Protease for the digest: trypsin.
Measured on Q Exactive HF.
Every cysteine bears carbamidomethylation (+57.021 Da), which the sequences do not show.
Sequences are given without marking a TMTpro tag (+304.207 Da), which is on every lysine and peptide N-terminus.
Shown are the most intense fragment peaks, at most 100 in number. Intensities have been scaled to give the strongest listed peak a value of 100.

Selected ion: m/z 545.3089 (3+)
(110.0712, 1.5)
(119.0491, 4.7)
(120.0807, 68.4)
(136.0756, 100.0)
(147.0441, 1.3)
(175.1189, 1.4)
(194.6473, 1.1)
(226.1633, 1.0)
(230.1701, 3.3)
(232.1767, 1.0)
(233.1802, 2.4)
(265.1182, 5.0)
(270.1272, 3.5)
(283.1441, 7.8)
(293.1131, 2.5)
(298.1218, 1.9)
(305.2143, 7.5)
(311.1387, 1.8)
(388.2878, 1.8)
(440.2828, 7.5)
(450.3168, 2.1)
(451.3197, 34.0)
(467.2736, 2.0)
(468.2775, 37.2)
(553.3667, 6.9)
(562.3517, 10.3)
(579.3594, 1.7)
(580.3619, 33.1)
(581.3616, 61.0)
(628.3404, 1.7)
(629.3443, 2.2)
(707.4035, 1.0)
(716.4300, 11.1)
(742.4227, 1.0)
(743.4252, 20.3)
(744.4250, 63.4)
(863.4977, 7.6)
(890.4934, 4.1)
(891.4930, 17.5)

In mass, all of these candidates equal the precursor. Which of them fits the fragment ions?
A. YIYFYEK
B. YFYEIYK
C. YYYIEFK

Answer A: YIYFYEK.

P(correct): 0.99
Peak identities: 136.0756 is Y immonium; 120.0807 is F immonium; 744.4250 is b3; 581.3616 is b2; 468.2775 is b1; 451.3197 is y1; 580.3619 is y2; 743.4252 is y3; 891.4930 is b4; 716.4300 is a3; 562.3517 is y2-H2O; 283.1441 is int. YF-CO; 863.4977 is a4; 305.2143 is tag ion; 440.2828 is a1; 553.3667 is a2; 265.1182 is int. YE-CO; 890.4934 is y4; 293.1131 is int. YE; 311.1387 is int. YF; 226.1633 is y1²⁺